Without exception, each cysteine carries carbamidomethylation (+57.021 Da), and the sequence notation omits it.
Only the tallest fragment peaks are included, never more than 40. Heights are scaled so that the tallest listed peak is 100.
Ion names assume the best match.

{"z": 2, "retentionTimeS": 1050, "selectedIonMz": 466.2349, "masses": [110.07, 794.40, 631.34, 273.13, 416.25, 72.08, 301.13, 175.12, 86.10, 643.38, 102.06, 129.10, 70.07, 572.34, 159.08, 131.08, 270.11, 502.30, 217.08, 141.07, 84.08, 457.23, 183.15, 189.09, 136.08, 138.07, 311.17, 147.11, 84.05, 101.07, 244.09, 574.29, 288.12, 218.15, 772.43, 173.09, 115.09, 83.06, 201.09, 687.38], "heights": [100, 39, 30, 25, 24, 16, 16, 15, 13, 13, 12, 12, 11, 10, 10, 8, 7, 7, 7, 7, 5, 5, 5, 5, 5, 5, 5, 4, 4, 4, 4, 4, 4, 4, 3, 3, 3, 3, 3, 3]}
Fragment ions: [(72.08, "V immonium"), (84.05, "E-H2O immonium"), (102.06, "E immonium"), (110.07, "H immonium"), (136.08, "Y immonium"), (175.12, "y(1)+"), (273.13, "a(2)+"), (301.13, "b(2)+"), (457.23, "parent-H2O++"), (502.30, "y(4)+"), (631.34, "y(5)+"), (794.40, "y(6)+")]
Candidates, best first:
1) HYEEVVR | firm
Precursor mass error: -0.7 ppm
Share of listed intensity explained: 59%
Backbone bonds with an ion: 4 of 6
Neutral mass: 930.455 Da

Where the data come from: Sample source (organism): Methylocystis hydrogenophila. Conditions of this sample: strain: SC2; material: cells. Cleavage enzyme: trypsin. The instrument in this experiment was Q Exactive.